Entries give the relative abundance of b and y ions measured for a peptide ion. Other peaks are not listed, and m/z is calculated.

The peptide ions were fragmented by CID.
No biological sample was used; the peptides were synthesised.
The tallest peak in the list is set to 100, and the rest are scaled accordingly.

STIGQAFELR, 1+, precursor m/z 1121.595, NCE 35
{359.193, 11.0%} b(4)
{417.246, 30.0%} y(3)
{487.251, 24.0%} b(5)
{558.288, 30.0%} b(6)
{564.314, 54.0%} y(4)
{635.351, 93.0%} y(5)
{705.357, 15.0%} b(7)
{763.410, 40.0%} y(6)
{820.431, 88.0%} y(7)
{834.399, 33.0%} b(8)
{933.515, 100.0%} y(8)
{947.483, 28.0%} b(9)
{1034.563, 23.0%} y(9)

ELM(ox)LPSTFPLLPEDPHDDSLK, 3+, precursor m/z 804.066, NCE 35
{390.169, 3.0%} b(3)
{503.253, 2.0%} b(4)
{576.762, 18.0%} y(10)(2+)
{577.283, 9.0%} y(5)
{633.304, 3.0%} y(11)(2+)
{738.372, 11.0%} y(13)(2+)
{811.394, 3.0%} y(7)
{862.430, 2.0%} y(15)(2+)
{905.947, 3.0%} y(16)(2+)
{917.458, 1.0%} b(16)(2+)
{935.454, 2.0%} b(8)
{954.473, 100.0%} y(17)(2+)
{1011.015, 11.0%} y(18)(2+)
{1084.533, 4.0%} y(19)(2+)
{1145.591, 1.0%} b(10)
{1152.517, 8.0%} y(10)
{1258.675, 2.0%} b(11)

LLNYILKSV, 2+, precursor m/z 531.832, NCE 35
{205.118, 35.0%} y(2)
{227.175, 25.0%} b(2)
{333.213, 36.0%} y(3)
{341.218, 15.0%} b(3)
{418.747, 10.0%} y(7)(2+)
{429.776, 4.0%} b(7)(2+)
{446.297, 36.0%} y(4)
{473.292, 22.0%} b(8)(2+)
{475.289, 4.0%} y(8)(2+)
{504.282, 32.0%} b(4)
{559.381, 37.0%} y(5)
{617.366, 34.0%} b(5)
{722.445, 29.0%} y(6)
{730.450, 43.0%} b(6)
{836.488, 100.0%} y(7)
{858.545, 47.0%} b(7)
{945.577, 21.0%} b(8)
{949.572, 4.0%} y(8)

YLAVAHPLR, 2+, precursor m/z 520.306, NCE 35
{175.119, 6.0%} y(1)
{261.661, 4.0%} y(4)(2+)
{277.155, 32.0%} b(2)
{288.203, 3.0%} y(2)
{297.180, 8.0%} y(5)(2+)
{346.714, 13.0%} y(6)(2+)
{348.192, 37.0%} b(3)
{376.708, 2.0%} b(7)(2+)
{382.232, 100.0%} y(7)(2+)
{385.256, 46.0%} y(3)
{438.774, 18.0%} y(8)(2+)
{447.260, 14.0%} b(4)
{593.352, 90.0%} y(5)
{655.356, 29.0%} b(6)
{692.420, 37.0%} y(6)
{763.457, 86.0%} y(7)
{865.493, 6.0%} b(8)
{876.541, 1.0%} y(8)

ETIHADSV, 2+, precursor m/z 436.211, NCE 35
{205.118, 25.0%} y(2)
{231.098, 53.0%} b(2)
{320.145, 3.0%} y(3)
{321.166, 2.0%} y(6)(2+)
{334.156, 4.0%} b(6)(2+)
{344.182, 7.0%} b(3)
{377.672, 28.0%} b(7)(2+)
{391.182, 5.0%} y(4)
{481.241, 13.0%} b(4)
{528.241, 11.0%} y(5)
{552.278, 7.0%} b(5)
{641.325, 100.0%} y(6)
{667.305, 42.0%} b(6)
{754.337, 59.0%} b(7)

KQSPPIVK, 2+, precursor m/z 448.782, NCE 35
{147.113, 8.3%} y(1)
{246.181, 10.0%} y(2)
{257.161, 8.3%} b(2)
{269.653, 3.3%} b(5)(2+)
{277.189, 3.3%} y(5)(2+)
{344.193, 6.7%} b(3)
{375.729, 26.7%} b(7)(2+)
{384.734, 6.7%} y(7)(2+)
{441.246, 40.0%} b(4)
{456.318, 5.0%} y(4)
{553.371, 25.0%} y(5)
{640.403, 88.3%} y(6)
{651.382, 18.3%} b(6)
{750.451, 36.7%} b(7)
{768.461, 100.0%} y(7)

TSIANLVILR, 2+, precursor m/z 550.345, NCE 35
{175.119, 20.0%} y(1)
{189.087, 12.3%} b(2)
{288.203, 38.5%} y(2)
{302.171, 15.4%} b(3)
{364.245, 3.1%} y(6)(2+)
{373.208, 27.7%} b(4)
{399.763, 9.2%} y(7)(2+)
{401.287, 100.0%} y(3)
{456.305, 56.9%} y(8)(2+)
{487.251, 33.8%} b(5)
{499.821, 12.3%} y(9)(2+)
{500.355, 87.7%} y(4)
{600.335, 10.8%} b(6)
{613.440, 81.5%} y(5)
{699.404, 26.1%} b(7)
{727.482, 78.5%} y(6)
{798.520, 75.4%} y(7)
{812.488, 7.7%} b(8)
{911.604, 29.2%} y(8)
{925.572, 16.9%} b(9)

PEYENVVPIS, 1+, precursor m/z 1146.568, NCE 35
{390.166, 4.0%} b(3)
{415.255, 1.0%} y(4)
{519.209, 10.0%} b(4)
{633.251, 5.0%} b(5)
{732.320, 27.0%} b(6)
{831.388, 100.0%} b(7)
{928.441, 3.0%} b(8)
{1041.525, 43.0%} b(9)

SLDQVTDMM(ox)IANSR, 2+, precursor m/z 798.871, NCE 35
{262.151, 6.0%} y(2)
{316.150, 3.0%} b(3)
{376.194, 21.0%} y(3)
{444.209, 6.0%} b(4)
{447.231, 30.0%} y(4)
{527.736, 2.0%} y(9)(2+)
{543.277, 21.0%} b(5)
{560.315, 20.0%} y(5)
{577.271, 1.0%} y(10)(2+)
{641.300, 7.0%} y(11)(2+)
{644.325, 7.0%} b(6)
{698.813, 12.0%} y(12)(2+)
{707.350, 19.0%} y(6)
{755.355, 2.0%} y(13)(2+)
{759.352, 9.0%} b(7)
{838.391, 19.0%} y(7)
{890.392, 8.0%} b(8)
{953.418, 28.0%} y(8)
{1037.428, 17.0%} b(9)
{1054.466, 100.0%} y(9)
{1150.512, 18.0%} b(10)
{1153.534, 20.0%} y(10)
{1221.549, 17.0%} b(11)
{1281.593, 2.0%} y(11)
{1335.592, 11.0%} b(12)
{1396.620, 2.0%} y(12)
{1422.624, 4.0%} b(13)

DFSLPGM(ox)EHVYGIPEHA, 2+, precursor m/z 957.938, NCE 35
{350.135, 4.7%} b(3)
{356.156, 2.4%} y(3)
{453.209, 84.7%} y(4)
{463.219, 1.2%} b(4)
{560.271, 2.4%} b(5)
{566.293, 3.5%} y(5)
{623.315, 12.9%} y(6)
{678.306, 3.5%} y(12)(2+)
{726.832, 75.3%} y(13)(2+)
{764.328, 4.7%} b(7)
{780.364, 3.5%} b(14)(2+)
{783.375, 27.1%} y(14)(2+)
{786.378, 29.4%} y(7)
{826.891, 14.1%} y(15)(2+)
{844.885, 3.5%} b(15)(2+)
{885.446, 16.5%} y(8)
{893.371, 4.7%} b(8)
{900.425, 63.5%} y(16)(2+)
{913.414, 36.5%} b(16)(2+)
{1022.505, 10.6%} y(9)
{1030.430, 5.9%} b(9)
{1129.498, 18.8%} b(10)
{1151.548, 7.1%} y(10)
{1292.562, 16.5%} b(11)
{1298.583, 2.4%} y(11)
{1349.583, 8.2%} b(12)
{1355.605, 4.7%} y(12)
{1452.658, 55.3%} y(13)
{1462.667, 100.0%} b(13)
{1559.720, 1.2%} b(14)
{1688.762, 5.9%} b(15)

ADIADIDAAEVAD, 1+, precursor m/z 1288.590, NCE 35
{486.219, 3.0%} b(5)
{599.304, 7.0%} b(6)
{690.294, 1.0%} y(7)
{714.330, 6.0%} b(7)
{785.368, 23.0%} b(8)
{856.405, 32.0%} b(9)
{985.447, 48.0%} b(10)
{1084.516, 100.0%} b(11)
{1155.553, 59.0%} b(12)

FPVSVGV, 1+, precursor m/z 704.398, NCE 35
{245.128, 15.5%} b(2)
{274.176, 6.9%} y(3)
{344.197, 48.3%} b(3)
{361.208, 6.9%} y(4)
{431.229, 41.4%} b(4)
{460.277, 8.6%} y(5)
{530.297, 100.0%} b(5)
{557.329, 20.7%} y(6)
{587.319, 32.8%} b(6)

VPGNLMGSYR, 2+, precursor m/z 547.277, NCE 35
{368.193, 2.0%} b(4)
{425.214, 1.0%} y(3)
{481.277, 3.0%} b(5)
{482.236, 12.0%} y(4)
{497.742, 100.0%} y(9)(2+)
{612.317, 1.0%} b(6)
{613.276, 17.0%} y(5)
{726.360, 6.0%} y(6)
{840.403, 3.0%} y(7)
{897.425, 13.0%} y(8)
{994.477, 3.0%} y(9)

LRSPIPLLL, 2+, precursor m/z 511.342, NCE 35
{245.186, 5.0%} y(2)
{389.253, 9.0%} b(7)(2+)
{445.795, 100.0%} b(8)(2+)
{455.323, 24.0%} y(4)
{567.361, 28.0%} b(5)
{568.407, 7.0%} y(5)
{777.498, 14.0%} b(7)
{890.582, 4.0%} b(8)